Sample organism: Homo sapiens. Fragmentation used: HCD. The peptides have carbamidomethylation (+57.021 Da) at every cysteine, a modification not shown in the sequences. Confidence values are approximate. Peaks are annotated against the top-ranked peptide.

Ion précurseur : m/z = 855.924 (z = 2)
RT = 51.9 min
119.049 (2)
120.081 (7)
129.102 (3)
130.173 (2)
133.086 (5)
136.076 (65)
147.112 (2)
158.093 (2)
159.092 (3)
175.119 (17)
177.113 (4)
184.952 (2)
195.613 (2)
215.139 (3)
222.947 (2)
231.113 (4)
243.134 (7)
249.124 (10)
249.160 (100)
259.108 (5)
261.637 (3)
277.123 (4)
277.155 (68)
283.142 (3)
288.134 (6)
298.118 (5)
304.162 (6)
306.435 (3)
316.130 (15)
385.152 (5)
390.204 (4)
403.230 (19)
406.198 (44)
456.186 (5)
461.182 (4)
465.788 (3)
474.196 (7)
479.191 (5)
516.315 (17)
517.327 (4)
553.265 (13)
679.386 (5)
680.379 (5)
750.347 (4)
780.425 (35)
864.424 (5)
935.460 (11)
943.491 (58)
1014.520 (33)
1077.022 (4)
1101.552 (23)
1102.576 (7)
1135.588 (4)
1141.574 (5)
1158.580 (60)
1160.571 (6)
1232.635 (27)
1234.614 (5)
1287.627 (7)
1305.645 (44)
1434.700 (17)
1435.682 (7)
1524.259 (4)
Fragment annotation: 175.12 [y1+] | 304.16 [y2+] | 403.23 [y3+] | 516.32 [y4+] | 780.43 [y6+] | 943.49 [y7+] | 1014.52 [y8+] | 1101.55 [y9+] | 1158.58 [y10+] | 1305.65 [y11+] | 1434.70 [y12+] | 277.16 [b2+] | 406.20 [b3+] | 553.27 [b4+] | 158.09 [y1-NH3+] | 1287.63 [y11-H2O+] | 750.35 [b7-H2O+] | 249.16 [a2+] | 215.14 [LE-CO internal] | 243.13 [LE internal] | 390.20 [LEF internal] | 120.08 [imm(F)] | 136.08 [imm(Y)]
Top hit: YLEFGSAYTYIVQ(+0.98)R
Est. probability: 0.99
Calculated mass: 1709.8301 Da
Share of listed intensity explained: 75%